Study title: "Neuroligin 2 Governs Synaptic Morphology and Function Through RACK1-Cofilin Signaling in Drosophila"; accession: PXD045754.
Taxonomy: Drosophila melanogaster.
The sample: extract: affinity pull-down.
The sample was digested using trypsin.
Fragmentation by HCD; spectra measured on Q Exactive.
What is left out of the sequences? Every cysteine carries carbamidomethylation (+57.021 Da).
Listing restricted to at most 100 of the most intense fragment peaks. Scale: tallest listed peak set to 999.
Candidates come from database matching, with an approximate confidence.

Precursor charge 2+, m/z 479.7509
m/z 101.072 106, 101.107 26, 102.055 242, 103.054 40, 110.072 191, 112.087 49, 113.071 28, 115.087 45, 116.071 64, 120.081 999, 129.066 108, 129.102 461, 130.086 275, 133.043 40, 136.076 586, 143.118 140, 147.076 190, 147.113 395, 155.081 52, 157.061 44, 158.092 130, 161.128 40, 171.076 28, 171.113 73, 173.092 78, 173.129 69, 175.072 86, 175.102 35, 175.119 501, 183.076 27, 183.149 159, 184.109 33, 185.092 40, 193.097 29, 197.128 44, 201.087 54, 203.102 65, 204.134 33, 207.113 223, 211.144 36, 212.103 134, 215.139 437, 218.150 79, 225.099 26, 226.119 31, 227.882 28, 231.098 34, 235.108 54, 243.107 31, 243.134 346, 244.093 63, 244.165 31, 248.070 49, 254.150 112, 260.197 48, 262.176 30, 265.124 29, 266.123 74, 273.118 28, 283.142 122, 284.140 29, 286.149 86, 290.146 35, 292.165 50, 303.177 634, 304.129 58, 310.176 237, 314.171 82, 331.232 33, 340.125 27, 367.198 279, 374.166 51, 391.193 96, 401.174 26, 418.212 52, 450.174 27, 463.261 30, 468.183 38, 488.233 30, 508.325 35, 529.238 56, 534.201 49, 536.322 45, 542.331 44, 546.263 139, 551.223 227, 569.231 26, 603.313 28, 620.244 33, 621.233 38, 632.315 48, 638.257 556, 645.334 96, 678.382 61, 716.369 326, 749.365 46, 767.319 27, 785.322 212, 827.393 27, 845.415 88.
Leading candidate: LEAVQDQR [99%]
Mods: none; Chemical formula: C39H67N13O15; Calculated monoisotopic mass: 957.4880 Da; Cleavages seen: 6 of 7; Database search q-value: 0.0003; Protein's organism: Drosophila melanogaster; Precursor neutral mass: 957.487 Da; Order taken from the database: Q5-D6
Annotated peaks: imm. Q = 101.072; imm. E = 102.055; imm. R-NH3 = 112.087; y1-NH3 = 158.092; y1 = 175.119; a2 = 215.139; b2 = 243.134; y4-NH3++ = 265.124; y2-NH3 = 286.149; y2 = 303.177; b3 = 314.171; y3-NH3 = 401.174; y4-NH3 = 529.238; y4 = 546.263; y5 = 645.334; y6 = 716.369; y7-H2O = 827.393; y7 = 845.415
Likely also present: SSFSCTDR, charge 2, m/z 480.20; its peaks: b2 = 175.072; y2 = 290.146; y3 = 391.193; y4 = 551.223; y5 = 638.257; y6 = 785.322